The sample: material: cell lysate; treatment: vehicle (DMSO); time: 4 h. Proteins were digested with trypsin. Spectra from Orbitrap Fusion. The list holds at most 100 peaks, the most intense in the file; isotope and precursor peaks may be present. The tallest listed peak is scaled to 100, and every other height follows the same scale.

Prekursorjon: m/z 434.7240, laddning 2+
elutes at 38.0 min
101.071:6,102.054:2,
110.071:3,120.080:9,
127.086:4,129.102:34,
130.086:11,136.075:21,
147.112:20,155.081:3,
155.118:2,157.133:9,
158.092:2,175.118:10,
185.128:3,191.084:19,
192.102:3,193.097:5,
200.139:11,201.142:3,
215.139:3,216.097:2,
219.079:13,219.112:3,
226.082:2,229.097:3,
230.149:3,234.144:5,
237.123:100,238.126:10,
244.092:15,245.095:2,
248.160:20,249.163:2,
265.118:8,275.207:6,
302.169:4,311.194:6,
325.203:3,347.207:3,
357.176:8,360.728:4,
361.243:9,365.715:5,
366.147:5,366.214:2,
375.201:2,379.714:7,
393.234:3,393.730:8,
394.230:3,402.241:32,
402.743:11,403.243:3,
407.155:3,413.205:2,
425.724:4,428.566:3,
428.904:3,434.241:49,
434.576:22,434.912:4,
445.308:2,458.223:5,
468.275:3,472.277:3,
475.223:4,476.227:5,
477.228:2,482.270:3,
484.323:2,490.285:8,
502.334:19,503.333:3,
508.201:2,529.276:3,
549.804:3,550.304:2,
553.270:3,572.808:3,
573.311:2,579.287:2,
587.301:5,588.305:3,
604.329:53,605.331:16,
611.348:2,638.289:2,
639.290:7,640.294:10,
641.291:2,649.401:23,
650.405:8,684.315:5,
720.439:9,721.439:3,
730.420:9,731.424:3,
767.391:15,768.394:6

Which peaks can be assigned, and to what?
237.12 a2
604.33 y5
129.10 y1-H2O
136.08 Y immonium
147.11 y1
248.16 y2
605.33 y5 M+1
767.39 y6
130.09 y1-NH3
238.13 a2 M+1
361.24 y3
357.18 internal NEI
265.12 b2
490.29 y4
768.39 y6 M+1
587.30 y5-NH3
458.22 internal NEIT
407.16 internal YNE
230.15 y2-H2O
472.28 y4-H2O
588.31 y5-NH3 M+1
508.20 b4
102.05 E immonium
249.16 y2 M+1

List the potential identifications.
1. TYNEITK: 99%